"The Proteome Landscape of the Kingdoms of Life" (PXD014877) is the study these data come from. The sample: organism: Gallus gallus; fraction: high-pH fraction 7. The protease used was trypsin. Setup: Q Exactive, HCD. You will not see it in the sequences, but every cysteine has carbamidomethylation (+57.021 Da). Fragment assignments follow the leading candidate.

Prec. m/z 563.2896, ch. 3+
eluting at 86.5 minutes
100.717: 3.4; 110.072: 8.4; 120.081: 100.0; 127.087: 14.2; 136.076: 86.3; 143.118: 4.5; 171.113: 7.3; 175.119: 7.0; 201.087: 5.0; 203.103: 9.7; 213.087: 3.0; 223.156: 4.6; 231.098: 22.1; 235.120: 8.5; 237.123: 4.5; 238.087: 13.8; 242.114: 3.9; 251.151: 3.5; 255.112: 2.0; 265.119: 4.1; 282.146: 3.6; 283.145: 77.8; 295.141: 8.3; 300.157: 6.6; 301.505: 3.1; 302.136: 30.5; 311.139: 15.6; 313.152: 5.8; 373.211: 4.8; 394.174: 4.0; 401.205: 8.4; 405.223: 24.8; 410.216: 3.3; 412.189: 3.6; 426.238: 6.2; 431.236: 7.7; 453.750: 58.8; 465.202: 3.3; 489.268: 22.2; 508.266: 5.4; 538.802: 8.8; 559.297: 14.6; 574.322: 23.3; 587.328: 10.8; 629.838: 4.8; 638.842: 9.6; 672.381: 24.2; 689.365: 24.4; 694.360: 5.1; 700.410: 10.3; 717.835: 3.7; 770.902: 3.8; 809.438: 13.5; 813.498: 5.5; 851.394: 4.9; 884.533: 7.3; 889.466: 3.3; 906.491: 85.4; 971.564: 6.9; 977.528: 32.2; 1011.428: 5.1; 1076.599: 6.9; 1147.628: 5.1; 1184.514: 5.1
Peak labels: y_1 (175.119), y_3 (431.236), y_4 (559.297), y_5 (672.381), y_6 (809.438), y_6^2 (405.223), y_7 (906.491), y_7^2 (453.750), y_8 (977.528), y_8^2 (489.268), y_9 (1076.599), y_9^2 (538.802), y_10 (1147.628), y_10^2 (574.322), y_11^2 (638.842), y_12^2 (689.365), y_13^2 (770.902), b_2 (311.139), b_3 (412.189), y_7-NH3 (889.466), y_11-H2O^2 (629.838), b_3-H2O (394.174), a_2 (283.145), internal-AV-CO (143.118), internal-AV (171.113), internal-EA (201.087), internal-TE-CO (203.103), internal-TE-H2O (213.087), internal-HL-CO (223.156), internal-TE (231.098), internal-PH (235.120), internal-YT-CO (237.123), internal-HL (251.151), internal-YT (265.119), internal-EAV-H2O (282.146), internal-EAV (300.157), internal-TEA (302.136), internal-TEAV (401.205), internal-YTEA (465.202), immonium H (110.072), immonium F (120.081), immonium Y (136.076)
Candidates:
1. FYTEAVAPHLQQQR, probability 99%
Share of listed intensity explained: 85%
Bond coverage: 12 of 13
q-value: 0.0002
Protein: YqaJ viral recombinase domain-containing protein (YQAJDC, A0A8V0Z8F5)
Residues: 347-360
Taxon: Gallus gallus
Neutral mass: 1686.847 Da
Order not fixed by the main ion series: none